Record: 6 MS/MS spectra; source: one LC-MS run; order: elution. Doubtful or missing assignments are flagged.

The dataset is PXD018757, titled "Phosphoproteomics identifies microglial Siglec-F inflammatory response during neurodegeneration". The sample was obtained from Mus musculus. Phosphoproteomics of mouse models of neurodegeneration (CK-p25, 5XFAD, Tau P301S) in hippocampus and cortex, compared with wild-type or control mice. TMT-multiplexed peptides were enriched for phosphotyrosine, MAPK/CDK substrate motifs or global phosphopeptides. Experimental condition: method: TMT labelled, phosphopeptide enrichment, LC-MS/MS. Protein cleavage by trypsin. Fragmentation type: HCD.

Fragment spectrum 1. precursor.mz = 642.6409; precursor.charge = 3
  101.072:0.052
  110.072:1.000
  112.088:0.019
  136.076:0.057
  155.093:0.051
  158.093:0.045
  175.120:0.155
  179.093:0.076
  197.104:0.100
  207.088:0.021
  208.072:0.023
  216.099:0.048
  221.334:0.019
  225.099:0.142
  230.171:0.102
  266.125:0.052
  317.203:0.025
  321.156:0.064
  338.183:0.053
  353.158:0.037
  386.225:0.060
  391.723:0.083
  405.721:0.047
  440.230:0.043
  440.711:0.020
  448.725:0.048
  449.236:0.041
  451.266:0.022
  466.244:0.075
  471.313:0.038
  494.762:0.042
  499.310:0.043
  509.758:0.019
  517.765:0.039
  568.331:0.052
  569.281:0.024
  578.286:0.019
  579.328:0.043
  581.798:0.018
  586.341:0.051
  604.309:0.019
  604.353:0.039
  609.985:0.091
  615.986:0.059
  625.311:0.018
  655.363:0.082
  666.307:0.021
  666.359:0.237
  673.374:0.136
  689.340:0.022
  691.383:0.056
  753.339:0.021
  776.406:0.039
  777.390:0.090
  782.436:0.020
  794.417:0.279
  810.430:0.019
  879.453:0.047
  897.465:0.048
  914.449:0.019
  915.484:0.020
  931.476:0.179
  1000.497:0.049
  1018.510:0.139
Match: [+229.1629]-SS[+79.9663]LSSHSHQSQIYR
Confidence: 85%
Other candidates: [+229.1629]-SSLSS[+79.9663]HSHQSQIYR (confidence 5%)
Too few site-determining ions to place the modification firmly.
Fragment ions (best match): immonium Q = 101.072 | immonium H = 110.072 | immonium R-NH3 = 112.088 | immonium Y = 136.076 | y(1)-NH3 = 158.093 | y(1) = 175.120 | int. SH-CO = 197.104 | int. SH-H2O = 207.088 | int. QS = 216.099 | int. SH = 225.099 | tag ion = 230.171 | int. HQ = 266.125 | b(1) = 317.203 | y(2)-NH3 = 321.156 | y(2) = 338.183 | int. SHQ = 353.158 | b(2)-H3PO4 = 386.225 | b(6)-H3PO4²⁺ = 405.721 | b(7)-H3PO4²⁺ = 449.236 | y(3) = 451.266 | y(7)²⁺ = 466.244 | b(3)-H3PO4 = 499.310 | y(8)²⁺ = 509.758 | b(8)-H3PO4²⁺ = 517.765 | y(9)²⁺ = 578.286 | y(4) = 579.328 | b(9)-H3PO4²⁺ = 581.798 | b(4)-H3PO4 = 586.341 | prec-H3PO4³⁺ = 609.985 | b(10)-H3PO4²⁺ = 625.311 | b(4)-H2O = 666.307 | y(5) = 666.359 | b(5)-H3PO4 = 673.374 | b(11)-H3PO4²⁺ = 689.340 | b(5)-H2O = 753.339 | y(6)-H2O = 776.406 | y(6)-NH3 = 777.390 | y(6) = 794.417 | b(6)-H3PO4 = 810.430 | b(7)-H3PO4 = 897.465 | y(7)-NH3 = 914.449 | y(7) = 931.476 | y(8)-H2O = 1000.497 | y(8) = 1018.510

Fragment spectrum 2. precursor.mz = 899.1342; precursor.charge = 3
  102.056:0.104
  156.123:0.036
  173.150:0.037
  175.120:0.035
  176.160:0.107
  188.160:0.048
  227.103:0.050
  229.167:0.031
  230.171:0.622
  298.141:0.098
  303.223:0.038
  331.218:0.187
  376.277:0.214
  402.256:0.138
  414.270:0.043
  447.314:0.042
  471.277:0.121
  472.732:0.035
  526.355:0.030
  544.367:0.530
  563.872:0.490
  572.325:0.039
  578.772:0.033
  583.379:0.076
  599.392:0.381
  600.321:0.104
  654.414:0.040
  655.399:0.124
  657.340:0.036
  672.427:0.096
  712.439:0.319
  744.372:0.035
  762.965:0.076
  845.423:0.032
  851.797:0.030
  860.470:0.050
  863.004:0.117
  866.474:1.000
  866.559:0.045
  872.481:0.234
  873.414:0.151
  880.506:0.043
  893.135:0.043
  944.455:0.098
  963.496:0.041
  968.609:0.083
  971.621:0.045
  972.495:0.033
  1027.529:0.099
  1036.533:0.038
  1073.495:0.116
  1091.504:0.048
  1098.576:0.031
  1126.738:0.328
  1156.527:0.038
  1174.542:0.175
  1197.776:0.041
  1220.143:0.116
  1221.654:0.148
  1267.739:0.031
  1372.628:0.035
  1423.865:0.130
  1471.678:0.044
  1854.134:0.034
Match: [+229.1629]-TAS[+79.9663]EGSEAETPEAPK[+229.1629]QPAK[+229.1629]
Confidence: 95%
Fragment ions: immonium E = 102.056 | int. PE = 227.103 | tag ion = 230.171 | int. PEA = 298.141 | a(1) = 303.223 | b(1) = 331.218 | y(1) = 376.277 | b(2) = 402.256 | y(2) = 447.314 | b(3)-H3PO4 = 471.277 | y(3)-H2O = 526.355 | y(3) = 544.367 | y(6)²⁺ = 563.872 | int. PK[+229.1629]Q = 583.379 | y(7)²⁺ = 599.392 | b(4)-H3PO4 = 600.321 | y(4)-H2O = 654.414 | y(4)-NH3 = 655.399 | b(5)-H3PO4 = 657.340 | y(4) = 672.427 | y(9)²⁺ = 712.439 | b(6)-H3PO4 = 744.372 | y(10)²⁺ = 762.965 | y(12)²⁺ = 863.004 | prec-H3PO4³⁺ = 866.474 | b(7)-H3PO4 = 873.414 | int. PEAPK[+229.1629]Q = 880.506 | prec-H2O³⁺ = 893.135 | b(8)-H3PO4 = 944.455 | b(15)-H3PO4²⁺ = 963.496 | b(16)-H3PO4²⁺ = 1027.529 | b(9)-H3PO4 = 1073.495 | y(17)-H3PO4²⁺ = 1098.576 | y(6) = 1126.738 | b(10)-H3PO4 = 1174.542 | y(7) = 1197.776 | y(9) = 1423.865 | b(13)-H3PO4 = 1471.678

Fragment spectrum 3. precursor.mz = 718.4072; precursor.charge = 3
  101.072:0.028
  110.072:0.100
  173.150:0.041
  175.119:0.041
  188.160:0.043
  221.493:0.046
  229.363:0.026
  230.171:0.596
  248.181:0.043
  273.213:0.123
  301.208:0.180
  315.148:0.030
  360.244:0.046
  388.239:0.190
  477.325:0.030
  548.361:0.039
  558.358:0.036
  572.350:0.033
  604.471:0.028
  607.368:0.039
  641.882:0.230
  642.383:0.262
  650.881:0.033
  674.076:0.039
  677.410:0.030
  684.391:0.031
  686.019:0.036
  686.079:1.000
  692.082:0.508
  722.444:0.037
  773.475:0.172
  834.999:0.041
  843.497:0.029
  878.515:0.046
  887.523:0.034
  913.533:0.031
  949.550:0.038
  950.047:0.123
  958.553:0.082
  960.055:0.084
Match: [+229.1629]-ASPQATK[+229.1629]AS[+79.9663]PQATK[+229.1629]
Confidence: 98%
Fragment ions: immonium Q = 101.072 | tag ion = 230.171 | a(1) = 273.213 | b(1) = 301.208 | a(2) = 360.244 | b(2) = 388.239 | y(2) = 477.325 | y(3) = 548.361 | b(8)²⁺ = 607.368 | b(9)-H3PO4²⁺ = 641.882 | b(9)-H3PO4²⁺ M+1 = 642.383 | b(5) = 684.391 | y(5) = 773.475 | y(7)-H3PO4 = 913.533

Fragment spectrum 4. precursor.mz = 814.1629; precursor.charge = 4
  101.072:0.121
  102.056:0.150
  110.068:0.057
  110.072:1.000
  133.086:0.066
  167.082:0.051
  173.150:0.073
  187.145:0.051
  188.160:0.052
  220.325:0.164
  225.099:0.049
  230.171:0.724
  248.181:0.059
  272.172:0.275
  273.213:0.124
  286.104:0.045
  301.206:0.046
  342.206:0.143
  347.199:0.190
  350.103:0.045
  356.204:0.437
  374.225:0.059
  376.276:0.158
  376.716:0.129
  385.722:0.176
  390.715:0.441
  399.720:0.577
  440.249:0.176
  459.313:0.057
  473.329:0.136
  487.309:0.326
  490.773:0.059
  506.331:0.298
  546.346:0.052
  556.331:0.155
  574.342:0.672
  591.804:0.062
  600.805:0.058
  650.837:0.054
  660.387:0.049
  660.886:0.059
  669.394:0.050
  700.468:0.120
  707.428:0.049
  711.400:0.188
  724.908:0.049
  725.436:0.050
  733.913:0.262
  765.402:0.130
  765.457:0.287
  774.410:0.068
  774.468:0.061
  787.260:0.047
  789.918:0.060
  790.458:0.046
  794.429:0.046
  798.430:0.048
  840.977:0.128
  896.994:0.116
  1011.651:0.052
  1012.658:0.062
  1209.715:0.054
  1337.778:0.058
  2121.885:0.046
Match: [+229.1629]-SGISHSVTSDM[+15.9949]QTIEQES[+79.9663]PTLAK[+229.1629]PR
Confidence: 99%
Fragment ions: immonium Q = 101.072 | immonium E = 102.056 | immonium H = 110.072 | int. SH = 225.099 | tag ion = 230.171 | y(2) = 272.172 | b(5)-H2O²⁺ = 347.199 | int. SDM[+15.9949] = 350.103 | b(5)²⁺ = 356.204 | b(2) = 374.225 | b(6)-H2O²⁺ = 390.715 | b(6)²⁺ = 399.720 | b(7)-H2O²⁺ = 440.249 | a(3) = 459.313 | b(3) = 487.309 | b(8)-H2O²⁺ = 490.773 | y(7)²⁺ = 506.331 | a(4) = 546.346 | b(4)-H2O = 556.331 | b(4) = 574.342 | b(10)-H2O²⁺ = 591.804 | b(10)²⁺ = 600.805 | y(10)-H3PO4²⁺ = 669.394 | y(4) = 700.468 | b(5) = 711.400 | y(11)-H3PO4²⁺ = 733.913 | y(12)-H3PO4²⁺ = 790.458 | b(6) = 798.430 | y(13)-H3PO4²⁺ = 840.977 | y(7) = 1011.651 | y(7) M+1 = 1012.658 | y(9)-H3PO4 = 1209.715 | y(10)-H3PO4 = 1337.778

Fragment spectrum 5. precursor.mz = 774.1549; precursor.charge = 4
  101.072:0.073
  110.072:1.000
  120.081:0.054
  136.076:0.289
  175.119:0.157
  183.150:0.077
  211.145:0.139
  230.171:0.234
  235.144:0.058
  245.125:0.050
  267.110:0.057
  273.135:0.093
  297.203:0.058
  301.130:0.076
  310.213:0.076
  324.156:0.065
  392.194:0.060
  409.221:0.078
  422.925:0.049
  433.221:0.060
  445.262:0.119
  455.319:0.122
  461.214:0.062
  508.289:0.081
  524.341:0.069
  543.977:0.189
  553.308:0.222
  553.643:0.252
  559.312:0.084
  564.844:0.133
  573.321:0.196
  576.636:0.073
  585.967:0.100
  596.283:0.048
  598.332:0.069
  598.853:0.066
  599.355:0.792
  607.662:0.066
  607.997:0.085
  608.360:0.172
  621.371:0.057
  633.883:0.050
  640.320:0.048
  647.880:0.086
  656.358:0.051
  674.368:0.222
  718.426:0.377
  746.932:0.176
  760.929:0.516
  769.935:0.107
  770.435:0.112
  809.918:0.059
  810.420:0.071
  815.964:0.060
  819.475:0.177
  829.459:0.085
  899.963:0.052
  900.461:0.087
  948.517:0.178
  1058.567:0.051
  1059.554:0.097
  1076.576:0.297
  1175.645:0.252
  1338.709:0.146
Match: [+229.1629]-SGAQTPK[+229.1629]S[+79.9663]PPEHYVQETPLVFSR
Confidence: 99%
Fragment ions: immonium Q = 101.072 | immonium H = 110.072 | immonium F = 120.081 | immonium Y = 136.076 | y(1) = 175.119 | int. PL-CO = 183.150 | int. PL = 211.145 | tag ion = 230.171 | y(2)-NH3 = 245.125 | int. EH = 267.110 | int. HY-CO = 273.135 | int. HY = 301.130 | int. PLV = 310.213 | int. PPE = 324.156 | y(3)-NH3 = 392.194 | y(3) = 409.221 | b(3) = 445.262 | int. PK[+229.1629] = 455.319 | int. PPEH = 461.214 | y(4) = 508.289 | b(7)²⁺ = 564.844 | b(4) = 573.321 | b(12)³⁺ = 585.967 | b(8)-H3PO4²⁺ = 599.355 | y(5) = 621.371 | b(13)³⁺ = 640.320 | b(9)-H3PO4²⁺ = 647.880 | b(5)-H2O = 656.358 | b(5) = 674.368 | y(6) = 718.426 | b(11)-H3PO4²⁺ = 760.929 | b(11)²⁺ = 809.918 | b(11)²⁺ M+1 = 810.420 | y(7) = 819.475 | b(12)-H3PO4²⁺ = 829.459 | y(15)²⁺ = 899.963 | y(15)²⁺ M+1 = 900.461 | y(8) = 948.517 | y(9)-H2O = 1058.567 | y(9)-NH3 = 1059.554 | y(9) = 1076.576 | y(10) = 1175.645 | y(11) = 1338.709

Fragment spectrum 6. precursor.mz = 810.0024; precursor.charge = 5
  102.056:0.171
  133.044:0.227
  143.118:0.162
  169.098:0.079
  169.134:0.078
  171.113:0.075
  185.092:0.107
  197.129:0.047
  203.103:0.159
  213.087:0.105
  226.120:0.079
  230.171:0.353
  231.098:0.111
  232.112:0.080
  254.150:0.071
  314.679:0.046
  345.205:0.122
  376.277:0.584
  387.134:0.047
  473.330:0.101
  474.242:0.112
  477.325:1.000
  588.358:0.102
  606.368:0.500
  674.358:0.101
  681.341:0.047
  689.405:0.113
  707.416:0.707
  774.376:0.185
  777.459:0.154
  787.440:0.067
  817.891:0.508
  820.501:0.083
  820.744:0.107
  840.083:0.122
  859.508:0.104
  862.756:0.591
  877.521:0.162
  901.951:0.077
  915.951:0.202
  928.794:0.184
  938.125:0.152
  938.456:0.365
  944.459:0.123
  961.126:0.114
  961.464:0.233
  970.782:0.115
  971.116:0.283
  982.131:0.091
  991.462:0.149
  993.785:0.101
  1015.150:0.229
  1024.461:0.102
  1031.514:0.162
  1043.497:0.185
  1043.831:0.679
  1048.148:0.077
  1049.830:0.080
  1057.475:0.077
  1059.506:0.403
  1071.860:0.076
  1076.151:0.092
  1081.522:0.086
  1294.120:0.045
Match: [+229.1629]-DELSLEDSSRGESPVTADVSRGS[+79.9663]PEC[+57.0215]VGLTETK[+229.1629]
Confidence: 75%
Other candidates: [+229.1629]-DELSLEDSSRGESPVTADVS[+79.9663]RGSPEC[+57.0215]VGLTETK[+229.1629] (confidence 15%)
Too few site-determining ions to place the modification firmly.
Fragment ions (best match): immonium E = 102.056 | immonium C(cam) = 133.044 | int. GL-CO = 143.118 | int. PV-CO = 169.134 | int. GL = 171.113 | int. SP = 185.092 | int. PV = 197.129 | int. TE-CO = 203.103 | int. TE-H2O = 213.087 | tag ion = 230.171 | int. TE = 231.098 | y(4)-H2O²⁺ = 345.205 | y(1) = 376.277 | int. PEC[+57.0215] = 387.134 | b(2) = 474.242 | y(2) = 477.325 | y(3)-H2O = 588.358 | y(3) = 606.368 | b(4) = 674.358 | b(10)²⁺ = 681.341 | y(4)-H2O = 689.405 | y(4) = 707.416 | b(12)²⁺ = 774.376 | b(5) = 787.440 | b(13)²⁺ = 817.891 | y(5) = 820.501 | b(21)³⁺ = 820.744 | y(6)-H2O = 859.508 | y(6) = 877.521 | b(15)²⁺ = 915.951 | b(25)³⁺ = 970.782 | b(25)³⁺ M+1 = 971.116 | b(7) = 1031.514 | b(18)²⁺ = 1059.506 | b(28)³⁺ = 1076.151